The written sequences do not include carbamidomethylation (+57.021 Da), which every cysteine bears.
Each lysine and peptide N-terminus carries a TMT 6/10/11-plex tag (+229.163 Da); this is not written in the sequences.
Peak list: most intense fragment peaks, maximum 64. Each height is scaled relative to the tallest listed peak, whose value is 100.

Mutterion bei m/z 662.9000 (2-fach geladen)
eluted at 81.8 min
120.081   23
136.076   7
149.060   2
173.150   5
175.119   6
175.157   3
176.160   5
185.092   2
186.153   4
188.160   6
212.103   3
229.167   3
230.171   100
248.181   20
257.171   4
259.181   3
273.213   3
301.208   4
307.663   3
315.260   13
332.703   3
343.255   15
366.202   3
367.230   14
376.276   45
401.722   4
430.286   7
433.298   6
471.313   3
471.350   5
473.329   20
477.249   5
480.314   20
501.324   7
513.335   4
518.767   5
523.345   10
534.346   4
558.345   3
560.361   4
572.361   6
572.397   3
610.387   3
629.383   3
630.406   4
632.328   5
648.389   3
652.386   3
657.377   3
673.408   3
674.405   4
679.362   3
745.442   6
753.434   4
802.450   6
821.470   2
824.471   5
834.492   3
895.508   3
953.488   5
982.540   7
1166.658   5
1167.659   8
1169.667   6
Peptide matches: {"ISAATEFK": 0.99}
Mods: only the fixed ones | Formula: C55[13C]8H103N11[15N]2O17 | Intensity explained: 54% | Cleavages seen: 7 of 7 | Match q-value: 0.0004 | Neutral mass: 1323.785 Da | Termini: one end was not made by the enzyme
Fragment matches:
  120.08 imm(F)
  230.17 whole tag
  315.26 a1
  343.26 b1
  376.28 y1
  430.29 b2
  473.33 a3
  501.32 b3
  523.35 y2
  572.36 b4
  652.39 y3
  673.41 b5
  753.43 y4
  802.45 b6
  824.47 y5
  895.51 y6
  982.54 y7

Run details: This sample is of Mus musculus origin. The sample: material: spinal cord, Triton X-100 insoluble fraction; extract: 0.5% Triton X-100 insoluble fraction. The proteins had been digested by trypsin. Instrument = Orbitrap Fusion Lumos.